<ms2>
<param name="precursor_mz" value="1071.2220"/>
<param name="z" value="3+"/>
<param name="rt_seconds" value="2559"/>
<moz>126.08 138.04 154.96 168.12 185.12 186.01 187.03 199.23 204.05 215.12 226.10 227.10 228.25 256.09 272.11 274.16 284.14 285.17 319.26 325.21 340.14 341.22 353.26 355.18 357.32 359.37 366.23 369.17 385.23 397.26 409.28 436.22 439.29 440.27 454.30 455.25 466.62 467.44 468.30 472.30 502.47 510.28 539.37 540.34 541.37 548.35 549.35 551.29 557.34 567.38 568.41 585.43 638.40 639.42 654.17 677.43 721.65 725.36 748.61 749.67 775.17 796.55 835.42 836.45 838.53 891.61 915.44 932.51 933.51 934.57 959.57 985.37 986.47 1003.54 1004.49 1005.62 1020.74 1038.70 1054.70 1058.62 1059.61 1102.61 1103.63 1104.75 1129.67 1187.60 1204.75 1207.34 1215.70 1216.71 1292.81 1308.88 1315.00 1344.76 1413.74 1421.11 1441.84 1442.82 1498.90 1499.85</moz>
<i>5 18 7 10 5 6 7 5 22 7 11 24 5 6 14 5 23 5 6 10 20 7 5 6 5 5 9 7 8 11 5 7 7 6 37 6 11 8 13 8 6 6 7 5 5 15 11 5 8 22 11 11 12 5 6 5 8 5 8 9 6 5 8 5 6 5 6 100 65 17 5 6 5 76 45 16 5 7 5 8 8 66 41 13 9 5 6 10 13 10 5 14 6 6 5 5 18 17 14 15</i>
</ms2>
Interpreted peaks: 932.51: y10 | 1003.54: y11 | 1102.61: y12 | 933.51: y10 13C | 1004.49: y11 13C | 1103.63: y12 13C | 454.30: b5-H2O | 567.38: b6-H2O | 1441.84: y15 | 1442.82: y15 13C | 548.35: y6 | 1498.90: y16 | 272.11: b3 | 1215.70: y13 | 585.43: b6 | 1216.71: y13 13C | 472.30: b5 | 835.42: y9 | 385.23: b4 | 1038.70: b10 | 215.12: b2 | 455.25: b5-H2O 13C | 502.47: y11(2+) | 319.26: y3 | 915.44: y10-NH3 | 1204.75: b12-H2O | 1344.76: y14 | 677.43: y7 | 1292.81: b13-NH3 | 836.45: y9 13C | 891.61: b9-H2O | 357.32: a4
Putative peptide: TLGISLPQVELASFGEAGPEIVAPSAEGTAGSR (confidence 0.99)
Modified residues: none
Calculated monoisotopic mass: 3210.6408 Da
Intensity explained: 53%
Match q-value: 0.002
Protein match: Periaxin (Prx, O55103)
Species: Mus musculus
Specificity: one end was not made by the enzyme
Stretches of unproven order: T1-L2, P7-E10, L11-A17, S25-A26, G28-A30, G31-R33

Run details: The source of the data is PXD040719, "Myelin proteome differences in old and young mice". Sample source (organism): Mus musculus. Myelin isolated by sucrose gradient ultracentrifugation; SDS/DTT lysis, iodoacetamide alkylation, acetone precipitation, LysC/trypsin digestion, HLB desalting; nanoAcquity C18 nanoLC with Orbitrap Fusion Lumos, label-free DDA, MaxQuant iBAQ. Sample details: strain: C57BL/6J; material: sciatic nerve myelin fraction (pooled nerves); extract: myelin isolated by sucrose gradient ultracentrifugation. Proteins were cut into peptides with trypsin. The measurements used Orbitrap Fusion Lumos as the mass spectrometer and HCD for fragmentation. Low-resolution MS/MS; allow 0.5 m/z on fragment masses.